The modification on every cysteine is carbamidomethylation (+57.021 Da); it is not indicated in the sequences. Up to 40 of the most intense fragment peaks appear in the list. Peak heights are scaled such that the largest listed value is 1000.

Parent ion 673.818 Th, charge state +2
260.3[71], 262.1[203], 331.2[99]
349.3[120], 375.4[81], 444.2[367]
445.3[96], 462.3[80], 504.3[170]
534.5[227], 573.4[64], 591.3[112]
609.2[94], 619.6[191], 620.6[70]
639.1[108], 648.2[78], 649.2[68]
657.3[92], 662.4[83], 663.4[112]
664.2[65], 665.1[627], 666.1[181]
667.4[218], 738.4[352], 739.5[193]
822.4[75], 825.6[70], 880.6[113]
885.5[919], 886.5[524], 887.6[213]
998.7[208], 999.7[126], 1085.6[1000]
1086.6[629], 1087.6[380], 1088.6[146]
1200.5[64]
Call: TCSIFAYEDIK
Reliability: secure
Also possible: none in contention
Formula: C60H91N13O20S
Monoisotopic mass: 1345.6224 Da
Intensity explained: 77%
Bond coverage: 9 of 10
From protein: WD repeat and FYVE domain-containing protein 3 (Wdfy3, Q6VNB8)
Taxon: Mus musculus
Residues whose order the peaks leave open: T1-C2
Peak annotations: 260.3 y2; 262.1 b2; 331.2 b3-H2O; 349.3 b3; 375.4 y3; 444.2 b4-H2O; 445.3 b4-H2O 13C; 462.3 b4; 504.3 y4; 534.5 y9-H2O^2; 591.3 b5-H2O; 609.2 b5; 662.4 b6-H2O; 665.1 prec-H2O^2; 667.4 y5; 738.4 y6; 739.5 y6 13C; 825.6 b7-H2O; 885.5 y7; 886.5 y7 13C; 998.7 y8; 999.7 y8 13C; 1085.6 y9; 1086.6 y9 13C; 1200.5 b10

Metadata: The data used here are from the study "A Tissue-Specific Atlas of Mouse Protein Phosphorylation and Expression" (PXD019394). Source species: Mus musculus. Sample conditions: run type: fraction series; material: brain; extract: whole proteome, in-gel tryptic digest; fraction: 1. Enzymatic digestion was performed using trypsin. Recorded with CID fragmentation (instrument: LTQ Orbitrap). Fragment masses are of low resolution, good to about 0.5 m/z.